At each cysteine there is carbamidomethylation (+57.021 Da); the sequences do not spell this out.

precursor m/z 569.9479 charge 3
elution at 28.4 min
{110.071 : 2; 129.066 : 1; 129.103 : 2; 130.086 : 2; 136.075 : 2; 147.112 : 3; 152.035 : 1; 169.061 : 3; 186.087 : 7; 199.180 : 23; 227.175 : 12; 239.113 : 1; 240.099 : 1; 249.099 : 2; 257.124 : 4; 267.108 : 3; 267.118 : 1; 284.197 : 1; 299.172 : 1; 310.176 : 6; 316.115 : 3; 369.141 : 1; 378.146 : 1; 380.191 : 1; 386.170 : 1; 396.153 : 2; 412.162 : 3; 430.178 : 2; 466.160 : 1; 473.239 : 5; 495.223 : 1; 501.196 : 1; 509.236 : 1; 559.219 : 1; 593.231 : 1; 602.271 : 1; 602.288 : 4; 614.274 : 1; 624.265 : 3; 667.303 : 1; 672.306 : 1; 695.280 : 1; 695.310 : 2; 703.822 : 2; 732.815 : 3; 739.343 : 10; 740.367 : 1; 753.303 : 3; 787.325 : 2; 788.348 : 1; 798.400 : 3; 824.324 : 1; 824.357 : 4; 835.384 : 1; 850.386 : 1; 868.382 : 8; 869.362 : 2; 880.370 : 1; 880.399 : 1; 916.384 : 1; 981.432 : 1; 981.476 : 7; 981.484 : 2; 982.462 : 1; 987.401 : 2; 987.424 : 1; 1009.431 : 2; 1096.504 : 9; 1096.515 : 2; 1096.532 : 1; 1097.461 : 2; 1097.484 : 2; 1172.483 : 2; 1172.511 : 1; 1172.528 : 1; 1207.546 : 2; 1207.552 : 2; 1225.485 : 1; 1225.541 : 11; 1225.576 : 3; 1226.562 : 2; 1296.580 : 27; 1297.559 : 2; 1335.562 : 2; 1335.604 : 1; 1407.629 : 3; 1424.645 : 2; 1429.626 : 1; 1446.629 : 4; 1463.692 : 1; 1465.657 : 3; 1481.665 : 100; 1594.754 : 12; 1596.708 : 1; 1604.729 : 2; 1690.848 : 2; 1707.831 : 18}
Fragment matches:
147.112 y1
310.176 y2
473.239 y3
602.288 y4
739.343 y5
868.382 y6
981.476 y7
1096.504 y8
1225.541 y9
1296.580 y10
1424.645 y11
1481.665 y12
1594.754 y13
227.175 b2
284.197 b3
129.103 y1-H2O
130.086 y1-NH3
850.386 y6-H2O
1207.546 y9-H2O
1407.629 y11-NH3
703.822 y11-H2O²⁺
732.815 y12-NH3²⁺
199.180 a2
1707.831 prec
186.087 GQ internal
239.113 EH-CO internal
249.099 EH-H2O internal
257.124 GQA internal
267.108 EH internal
299.172 IGQ internal
316.115 AED internal
380.191 LEH internal
386.170 GQAE internal
396.153 EHE internal
495.223 DLEH internal
509.236 LEHE internal
559.219 EHEY internal
110.071 imm. H
136.075 imm. Y
Assignment: LIGQAEDLEHEYYK
How sure: 99%
Modified residues: none | Calculated monoisotopic mass: 1706.8152 Da | Precursor mass error: +3.9 ppm | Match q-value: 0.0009 | Observed mass: 1706.822 Da

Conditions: The sample comes from Schistosoma haematobium. Sample conditions: strain: Egyptian strain. Cleavage enzyme: trypsin. The data come from TripleTOF 5600.